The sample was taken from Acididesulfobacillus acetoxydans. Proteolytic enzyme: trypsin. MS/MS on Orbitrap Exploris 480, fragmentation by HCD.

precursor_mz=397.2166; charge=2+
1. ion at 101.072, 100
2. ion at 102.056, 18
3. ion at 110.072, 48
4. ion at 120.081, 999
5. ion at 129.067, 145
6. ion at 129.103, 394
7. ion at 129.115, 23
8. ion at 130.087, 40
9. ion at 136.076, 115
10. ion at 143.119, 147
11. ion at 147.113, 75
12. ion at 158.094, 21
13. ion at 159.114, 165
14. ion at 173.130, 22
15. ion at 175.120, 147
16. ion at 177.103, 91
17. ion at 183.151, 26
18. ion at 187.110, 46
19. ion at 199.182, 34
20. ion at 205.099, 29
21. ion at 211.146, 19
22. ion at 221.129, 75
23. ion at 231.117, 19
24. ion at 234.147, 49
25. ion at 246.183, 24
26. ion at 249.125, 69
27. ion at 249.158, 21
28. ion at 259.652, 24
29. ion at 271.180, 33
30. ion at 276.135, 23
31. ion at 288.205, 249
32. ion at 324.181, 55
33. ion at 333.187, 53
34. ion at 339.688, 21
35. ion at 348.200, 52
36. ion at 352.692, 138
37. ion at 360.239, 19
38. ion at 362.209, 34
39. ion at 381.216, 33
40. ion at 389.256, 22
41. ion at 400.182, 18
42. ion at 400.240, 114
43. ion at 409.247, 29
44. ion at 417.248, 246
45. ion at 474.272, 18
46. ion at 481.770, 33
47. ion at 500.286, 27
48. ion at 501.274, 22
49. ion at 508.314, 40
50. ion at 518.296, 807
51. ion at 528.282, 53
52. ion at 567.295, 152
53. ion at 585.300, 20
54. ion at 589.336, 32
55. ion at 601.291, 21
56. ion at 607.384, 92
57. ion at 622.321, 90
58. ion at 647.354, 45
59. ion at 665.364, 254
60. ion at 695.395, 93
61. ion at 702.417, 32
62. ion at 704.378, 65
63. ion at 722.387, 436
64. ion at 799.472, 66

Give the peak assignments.
175.120 -> y1; 288.205 -> y2; 417.248 -> y3; 518.296 -> y4; 259.652 -> y4^2; 665.364 -> y5; 333.187 -> y5^2; 722.387 -> y6; 129.067 -> b2; 276.135 -> b3; 158.094 -> y1-NH3; 271.180 -> y2-NH3; 500.286 -> y4-H2O; 501.274 -> y4-NH3; 647.354 -> y5-H2O; 324.181 -> y5-H2O^2; 704.378 -> y6-H2O; 352.692 -> y6-H2O^2; 101.072 -> a2; 177.103 -> int(GF-CO); 205.099 -> int(GF); 221.129 -> int(FT-CO); 249.125 -> int(FT); 102.056 -> imm. E; 120.081 -> imm. F; 129.115 -> imm. R

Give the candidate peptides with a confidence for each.
* AGFTEIR, probability 0.99

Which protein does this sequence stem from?
HicA mRNA interferase family (DEACI_1981, A0A8S0XYQ7), residues 19 to 25.

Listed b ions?
b2 and b3.

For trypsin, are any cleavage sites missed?
Zero missed sites.